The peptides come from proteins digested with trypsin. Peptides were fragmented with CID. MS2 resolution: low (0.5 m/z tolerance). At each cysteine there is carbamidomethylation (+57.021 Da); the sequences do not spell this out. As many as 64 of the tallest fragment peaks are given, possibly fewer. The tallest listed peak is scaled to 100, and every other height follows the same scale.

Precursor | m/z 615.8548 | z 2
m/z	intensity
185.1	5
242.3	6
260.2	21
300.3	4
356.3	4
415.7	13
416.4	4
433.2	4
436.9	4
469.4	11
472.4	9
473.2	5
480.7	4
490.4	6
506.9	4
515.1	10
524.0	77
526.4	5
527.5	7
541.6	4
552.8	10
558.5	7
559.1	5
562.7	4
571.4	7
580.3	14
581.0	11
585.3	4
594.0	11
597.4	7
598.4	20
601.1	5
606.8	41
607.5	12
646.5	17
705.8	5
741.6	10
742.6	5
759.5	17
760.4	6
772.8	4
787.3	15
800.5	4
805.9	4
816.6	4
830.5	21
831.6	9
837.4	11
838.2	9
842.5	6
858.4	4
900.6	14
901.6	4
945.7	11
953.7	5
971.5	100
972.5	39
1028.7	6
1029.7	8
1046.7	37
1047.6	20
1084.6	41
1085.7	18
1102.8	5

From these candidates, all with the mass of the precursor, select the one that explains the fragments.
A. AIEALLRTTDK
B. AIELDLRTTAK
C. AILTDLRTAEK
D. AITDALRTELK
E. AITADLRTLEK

Chosen: D (AITDALRTELK).

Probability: 99%
Fragment annotation:
- 971.5: b9
- 524.0: y9(2+)
- 1084.6: b10
- 606.8: precursor-H2O(2+)
- 972.5: b9+i
- 1046.7: y9
- 260.2: y2
- 830.5: y7
- 1047.6: y9+i
- 1085.7: b10+i
- 759.5: y6
- 646.5: y5
- 580.3: y10(2+)
- 945.7: y8
- 741.6: b7
- 831.6: y7+i
- 1029.7: y9-NH3
- 1028.7: y9-H2O
- 842.5: b8
- 760.4: y6+i
- 242.3: y2-H2O
- 490.4: y4
- 953.7: b9-H2O
- 185.1: b2
- 585.3: b6